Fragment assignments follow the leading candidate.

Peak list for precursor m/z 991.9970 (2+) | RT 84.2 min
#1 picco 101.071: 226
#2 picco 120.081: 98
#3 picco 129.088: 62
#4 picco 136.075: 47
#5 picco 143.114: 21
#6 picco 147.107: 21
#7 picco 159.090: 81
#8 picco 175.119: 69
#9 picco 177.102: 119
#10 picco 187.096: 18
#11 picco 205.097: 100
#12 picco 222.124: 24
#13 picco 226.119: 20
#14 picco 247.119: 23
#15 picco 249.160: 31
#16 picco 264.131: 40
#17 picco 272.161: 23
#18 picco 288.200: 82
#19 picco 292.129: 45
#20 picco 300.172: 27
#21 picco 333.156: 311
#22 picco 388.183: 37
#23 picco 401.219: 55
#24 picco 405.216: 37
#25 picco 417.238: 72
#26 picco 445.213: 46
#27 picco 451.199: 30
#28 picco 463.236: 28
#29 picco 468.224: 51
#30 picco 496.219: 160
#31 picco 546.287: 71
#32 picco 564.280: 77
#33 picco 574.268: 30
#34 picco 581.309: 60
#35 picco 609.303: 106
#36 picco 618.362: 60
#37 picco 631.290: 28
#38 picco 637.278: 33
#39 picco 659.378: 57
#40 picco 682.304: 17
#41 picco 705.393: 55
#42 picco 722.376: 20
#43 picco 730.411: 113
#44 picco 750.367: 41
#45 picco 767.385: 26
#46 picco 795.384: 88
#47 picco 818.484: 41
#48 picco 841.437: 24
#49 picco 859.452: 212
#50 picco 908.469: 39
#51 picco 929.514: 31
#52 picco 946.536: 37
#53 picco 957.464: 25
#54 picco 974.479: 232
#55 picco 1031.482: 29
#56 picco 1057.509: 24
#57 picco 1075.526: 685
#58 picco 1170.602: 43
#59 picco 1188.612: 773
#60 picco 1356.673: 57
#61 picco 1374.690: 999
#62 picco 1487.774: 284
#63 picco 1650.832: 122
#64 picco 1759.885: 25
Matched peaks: y11 1374.690, y10 1188.612, y9 1075.526, b3 333.156, y12 1487.774, y8 974.479, immonium Q 101.071, y7 859.452, b4 496.219, y13 1650.832, a2 177.102, y6 730.411, b5 609.303, b2 205.097, immonium F 120.081, b6 795.384, y2 288.200, immonium W 159.090, y4 546.287, y1 175.119, a5 581.309, y5 659.378, y11-H2O 1356.673, internal WLT 401.219, a4 468.224, immonium Y 136.075, internal QY 292.129, y10-H2O 1170.602, b7 908.469, internal QYL 405.216, internal YLW 463.236, internal LW 300.172, a6 767.385, y9-H2O 1057.509, y7-H2O 841.437
Candidate peptides: {"GFQYLWLTDEALEELR": 0.99}
PTMs: none | Chemical formula: C92H135N21O28 | Explained intensity: 84%

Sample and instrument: The digesting enzyme was trypsin.